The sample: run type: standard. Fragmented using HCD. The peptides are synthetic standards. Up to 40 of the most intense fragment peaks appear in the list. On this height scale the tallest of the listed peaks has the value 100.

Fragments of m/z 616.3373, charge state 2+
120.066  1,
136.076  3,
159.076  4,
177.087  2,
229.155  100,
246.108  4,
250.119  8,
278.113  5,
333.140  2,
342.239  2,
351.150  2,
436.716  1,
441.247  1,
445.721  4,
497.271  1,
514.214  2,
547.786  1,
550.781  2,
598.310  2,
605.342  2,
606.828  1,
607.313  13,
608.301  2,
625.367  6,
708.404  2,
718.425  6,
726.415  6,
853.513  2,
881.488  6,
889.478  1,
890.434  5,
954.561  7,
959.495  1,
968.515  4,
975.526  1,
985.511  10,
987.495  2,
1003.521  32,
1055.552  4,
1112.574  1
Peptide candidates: {"NYTKTPNALPL": 0.99}
Calculated mass: 1230.6608 Da; Error: -0.6 ppm; Matched intensity: 69%; Bond coverage: 5 of 10; Stretches of unproven order: N1-Y2, K4-T5, P6-A8, P10-L11
Ions assigned:
229.155 y2
1003.521 b9
985.511 b9-H2O
250.119 a2
954.561 y9
890.434 b8
278.113 b2
445.721 b8^2
136.076 Imm-Y
608.301 b5
342.239 y3
853.513 y8
441.247 internal KTPN
975.526 a9
436.716 b8-H2O^2